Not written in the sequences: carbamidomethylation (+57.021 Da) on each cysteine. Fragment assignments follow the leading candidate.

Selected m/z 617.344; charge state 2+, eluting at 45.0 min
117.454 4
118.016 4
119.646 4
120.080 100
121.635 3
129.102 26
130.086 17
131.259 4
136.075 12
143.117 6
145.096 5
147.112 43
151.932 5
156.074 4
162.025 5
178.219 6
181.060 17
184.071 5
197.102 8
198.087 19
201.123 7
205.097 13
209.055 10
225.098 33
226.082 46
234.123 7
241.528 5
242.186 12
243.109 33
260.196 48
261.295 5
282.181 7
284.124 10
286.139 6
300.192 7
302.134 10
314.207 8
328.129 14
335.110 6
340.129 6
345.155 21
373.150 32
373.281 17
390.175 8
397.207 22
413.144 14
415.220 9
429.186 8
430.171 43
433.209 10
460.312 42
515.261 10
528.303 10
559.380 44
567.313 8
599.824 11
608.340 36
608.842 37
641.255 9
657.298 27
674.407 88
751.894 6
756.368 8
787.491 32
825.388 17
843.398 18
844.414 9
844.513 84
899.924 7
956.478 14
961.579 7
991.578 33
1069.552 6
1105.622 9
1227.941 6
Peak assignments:
| m/z | ion |
|---|---|
| 147.112 | y1+ |
| 260.196 | y2+ |
| 373.281 | y3+ |
| 460.312 | y4+ |
| 559.380 | y5+ |
| 674.407 | y6+ |
| 787.491 | y7+ |
| 844.513 | y8+ |
| 991.578 | y9+ |
| 1105.622 | y10+ |
| 243.109 | b2+ |
| 390.175 | b3+ |
| 129.102 | y1-H2O+ |
| 130.086 | y1-NH3+ |
| 242.186 | y2-H2O+ |
| 225.098 | b2-H2O+ |
| 226.082 | b2-NH3+ |
| 373.150 | b3-NH3+ |
| 429.186 | b4-H2O+ |
| 430.171 | b4-NH3+ |
| 657.298 | b6-H2O+ |
| 756.368 | b7-H2O+ |
| 843.398 | b8-H2O+ |
| 956.478 | b9-H2O+ |
| 608.340 | prec-H2O++ |
| 201.123 | int(SL) |
| 205.097 | int(FG) |
| 282.181 | int(VSL-H2O) |
| 284.124 | int(DVS-H2O) |
| 286.139 | int(GID) |
| 300.192 | int(VSL) |
| 302.134 | int(DVS) |
| 314.207 | int(SLL) |
| 415.220 | int(IDVS) |
| 433.209 | int(FGID) |
| 120.080 | imm F |
| 608.842 | prec-H2O++ iso1 |
Likeliest peptide: QNFGIDVSLLK (confident)
PTMs: none; Molecular formula: C56H92N14O17; Intensity explained: 76%; Bond coverage: 10 of 10; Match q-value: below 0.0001; Protein: SusC-like TonB-dependent receptor (Fjoh_4095, A5FCH0); Precursor neutral mass: 1232.673 Da; Residues whose order the peaks leave open: none

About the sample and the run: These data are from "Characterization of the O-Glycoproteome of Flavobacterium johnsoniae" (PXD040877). The sample under study is from Flavobacterium johnsoniae UW101. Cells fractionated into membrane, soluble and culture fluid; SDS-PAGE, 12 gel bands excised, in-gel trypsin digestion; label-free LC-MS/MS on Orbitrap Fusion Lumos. Sample details: strain: UW101; extract: SDS-PAGE gel bands, trypsin digest. Cleavage enzyme: trypsin. Measured on Orbitrap Fusion Lumos.